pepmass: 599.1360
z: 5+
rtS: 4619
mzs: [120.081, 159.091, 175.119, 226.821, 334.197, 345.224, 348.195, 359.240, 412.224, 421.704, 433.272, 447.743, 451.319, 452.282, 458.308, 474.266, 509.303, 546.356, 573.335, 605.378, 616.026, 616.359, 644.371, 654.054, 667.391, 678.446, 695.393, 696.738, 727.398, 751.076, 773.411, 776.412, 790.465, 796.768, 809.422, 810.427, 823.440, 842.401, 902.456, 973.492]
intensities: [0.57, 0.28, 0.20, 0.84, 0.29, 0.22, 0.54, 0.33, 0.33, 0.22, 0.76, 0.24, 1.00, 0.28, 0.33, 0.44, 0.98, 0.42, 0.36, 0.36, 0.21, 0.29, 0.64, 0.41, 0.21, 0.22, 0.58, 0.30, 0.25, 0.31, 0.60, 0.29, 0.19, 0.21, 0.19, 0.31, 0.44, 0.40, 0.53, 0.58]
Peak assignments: y1 +R (175.12), y3 +GL (345.22), y4 +I (458.31), y5 +F (605.38), y13^3 (616.03), b2 +(+304.21)-GA (433.27), b3 +L (546.36), b5 +DD (776.41), Imm-F (120.08), y13^3 M+1 (616.36)
Putative peptide: (+304.21)-GALDDEQLK(+304.21)ESIRDAHFIGLR
How sure: good, 90%
Modifications: a TMTpro tag on the N-terminus and a TMTpro tag on K9 | Chemical formula: C119[13C]14H217N33[15N]4O40 | Precursor error: +0.1 ppm | Share of listed intensity explained: 23% | Bond coverage: 8 of 20 | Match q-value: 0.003

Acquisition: Peptides were generated by digestion with trypsin. Measurements were performed with Orbitrap Fusion Lumos as the instrument.